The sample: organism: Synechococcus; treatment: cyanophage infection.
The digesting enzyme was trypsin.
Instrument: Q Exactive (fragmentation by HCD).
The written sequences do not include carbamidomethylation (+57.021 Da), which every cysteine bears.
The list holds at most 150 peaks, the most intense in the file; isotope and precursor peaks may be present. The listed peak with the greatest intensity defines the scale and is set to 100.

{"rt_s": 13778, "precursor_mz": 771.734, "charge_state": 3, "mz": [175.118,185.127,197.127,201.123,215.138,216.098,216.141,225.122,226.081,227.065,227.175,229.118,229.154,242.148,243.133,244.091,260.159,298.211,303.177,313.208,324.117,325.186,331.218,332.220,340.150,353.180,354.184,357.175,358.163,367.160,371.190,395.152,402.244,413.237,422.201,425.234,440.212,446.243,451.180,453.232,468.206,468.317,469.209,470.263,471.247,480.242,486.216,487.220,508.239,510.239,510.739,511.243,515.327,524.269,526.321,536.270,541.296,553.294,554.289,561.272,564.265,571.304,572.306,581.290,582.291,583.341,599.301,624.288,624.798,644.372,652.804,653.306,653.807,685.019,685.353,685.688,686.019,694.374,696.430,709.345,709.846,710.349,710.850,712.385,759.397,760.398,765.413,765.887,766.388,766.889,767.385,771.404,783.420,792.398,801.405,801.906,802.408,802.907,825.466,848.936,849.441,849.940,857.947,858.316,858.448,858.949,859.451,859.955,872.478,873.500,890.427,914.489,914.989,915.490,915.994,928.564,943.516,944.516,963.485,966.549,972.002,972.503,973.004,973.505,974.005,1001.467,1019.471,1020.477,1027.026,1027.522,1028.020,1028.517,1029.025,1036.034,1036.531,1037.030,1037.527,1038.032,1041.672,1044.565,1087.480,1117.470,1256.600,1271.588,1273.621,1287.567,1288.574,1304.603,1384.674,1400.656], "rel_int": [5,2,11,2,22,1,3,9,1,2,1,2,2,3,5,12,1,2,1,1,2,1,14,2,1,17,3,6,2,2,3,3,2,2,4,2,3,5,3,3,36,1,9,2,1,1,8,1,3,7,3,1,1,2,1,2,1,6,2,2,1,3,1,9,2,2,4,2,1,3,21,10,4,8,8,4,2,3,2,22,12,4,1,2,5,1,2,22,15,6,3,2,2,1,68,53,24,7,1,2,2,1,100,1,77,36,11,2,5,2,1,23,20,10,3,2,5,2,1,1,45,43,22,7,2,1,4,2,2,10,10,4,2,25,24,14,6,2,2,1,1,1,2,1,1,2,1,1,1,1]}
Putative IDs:
1) ELQDIIAILGLDELSEDDRR, probability 99%
PTMs: none; Elemental formula: C98H165N27O37; Calculated monoisotopic mass: 2312.1860 Da; Share of listed intensity explained: 88%; Backbone bonds with an ion: 15 of 19; Measured neutral mass: 2312.180 Da; Order not shown by the fragments: E1-L2, L11-D12, L14-E16
Peak assignments:
| m/z | ion |
|---|---|
| 175.118 | y1 |
| 185.127 | IA internal |
| 201.123 | LS internal |
| 215.138 | a2 |
| 216.098 | QD-CO internal |
| 216.141 | a2 iso1 |
| 225.122 | b2-H2O |
| 227.175 | II internal |
| 229.118 | DI internal |
| 242.148 | LQ internal |
| 243.133 | b2 |
| 244.091 | QD internal |
| 298.211 | IIA internal |
| 313.208 | y2-H2O |
| 331.218 | y2 |
| 332.220 | y2 iso1 |
| 353.180 | b3-H2O |
| 354.184 | b3-H2O iso1 |
| 357.175 | LQD internal |
| 371.190 | b3 |
| 413.237 | DIIA internal |
| 446.243 | y3 |
| 468.206 | b4-H2O |
| 469.209 | b4-H2O iso1 |
| 486.216 | b4 |
| 487.220 | b4 iso1 |
| 510.239 | y8++ |
| 510.739 | y8++ iso1 |
| 511.243 | y8++ iso2 |
| 561.272 | y4 |
| 571.304 | a5 |
| 572.306 | a5 iso1 |
| 581.290 | b5-H2O |
| 582.291 | b5-H2O iso1 |
| 599.301 | b5 |
| 624.288 | y10++ |
| 652.804 | y11++ |
| 653.306 | y11++ iso1 |
| 653.807 | y11++ iso2 |
| 694.374 | b6-H2O |
| 709.345 | y12++ |
| 709.846 | y12++ iso1 |
| 710.349 | y12++ iso2 |
| 710.850 | y12++ iso3 |
| 712.385 | b6 |
| 765.413 | b7-H2O |
| 765.887 | y13++ |
| 766.388 | y13++ iso1 |
| 766.889 | y13++ iso2 |
| 767.385 | y13++ iso3 |
| 783.420 | b7 |
| 792.398 | y14-H2O++ |
| 801.405 | y14++ |
| 801.906 | y14++ iso1 |
| 802.408 | y14++ iso2 |
| 802.907 | y14++ iso3 |
| 848.936 | y15-H2O++ |
| 849.441 | y15-NH3++ |
| 849.940 | y15-NH3++ iso1 |
| 857.947 | y15++ |
| 858.448 | y15++ iso1 |
| 858.949 | y15++ iso2 |
| 859.451 | y15++ iso3 |
| 890.427 | y7 |
| 914.489 | y16++ |
| 914.989 | y16++ iso1 |
| 915.490 | y16++ iso2 |
| 915.994 | y16++ iso3 |
| 963.485 | y17-NH3++ |
| 972.002 | y17++ |
| 972.503 | y17++ iso1 |
| 973.004 | y17++ iso2 |
| 973.505 | y17++ iso3 |
| 1001.467 | y8-H2O |
| 1019.471 | y8 |
| 1020.477 | y8 iso1 |
| 1027.026 | y18-H2O++ |
| 1027.522 | y18-NH3++ |
| 1028.020 | y18-NH3++ iso1 |
| 1028.517 | y18-NH3++ iso2 |
| 1029.025 | y18-NH3++ iso3 |
| 1036.034 | y18++ |
| 1036.531 | y18++ iso1 |
| 1037.030 | y18++ iso2 |
| 1037.527 | y18++ iso3 |
| 1117.470 | y9-NH3 |
| 1287.567 | y11-NH3 |
| 1288.574 | y11-NH3 iso1 |
| 1304.603 | y11 |
| 1400.656 | y12-NH3 |